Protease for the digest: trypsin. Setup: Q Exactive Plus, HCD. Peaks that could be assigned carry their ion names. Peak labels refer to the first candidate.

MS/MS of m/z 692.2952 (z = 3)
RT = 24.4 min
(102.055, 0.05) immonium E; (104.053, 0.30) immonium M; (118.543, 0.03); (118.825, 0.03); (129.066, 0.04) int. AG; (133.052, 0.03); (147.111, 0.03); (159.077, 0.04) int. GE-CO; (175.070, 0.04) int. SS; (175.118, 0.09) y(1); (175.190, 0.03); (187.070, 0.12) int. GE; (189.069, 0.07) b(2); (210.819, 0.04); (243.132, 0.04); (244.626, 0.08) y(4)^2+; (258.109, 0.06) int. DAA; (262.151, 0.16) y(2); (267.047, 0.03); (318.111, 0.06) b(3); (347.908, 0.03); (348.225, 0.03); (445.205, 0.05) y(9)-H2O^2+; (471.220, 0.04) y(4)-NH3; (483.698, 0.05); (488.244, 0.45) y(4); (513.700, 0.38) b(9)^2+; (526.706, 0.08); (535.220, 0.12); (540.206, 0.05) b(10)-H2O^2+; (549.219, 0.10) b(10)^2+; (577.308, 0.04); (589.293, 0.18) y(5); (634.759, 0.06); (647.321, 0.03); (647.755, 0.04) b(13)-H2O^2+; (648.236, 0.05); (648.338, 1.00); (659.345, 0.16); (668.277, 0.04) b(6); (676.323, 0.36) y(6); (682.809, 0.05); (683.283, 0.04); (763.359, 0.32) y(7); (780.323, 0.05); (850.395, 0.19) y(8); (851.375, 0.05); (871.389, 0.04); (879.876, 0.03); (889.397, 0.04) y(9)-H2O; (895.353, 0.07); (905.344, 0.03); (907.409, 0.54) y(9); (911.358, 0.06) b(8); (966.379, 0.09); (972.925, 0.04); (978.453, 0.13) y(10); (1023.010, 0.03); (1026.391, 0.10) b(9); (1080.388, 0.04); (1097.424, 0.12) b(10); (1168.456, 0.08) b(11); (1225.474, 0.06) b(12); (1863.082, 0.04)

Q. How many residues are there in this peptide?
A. 20 residues.

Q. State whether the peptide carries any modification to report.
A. Negative.

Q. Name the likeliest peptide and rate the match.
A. MGEVNHDQDAAGSSSTPESR
How sure: 0.99

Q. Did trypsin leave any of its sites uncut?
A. None.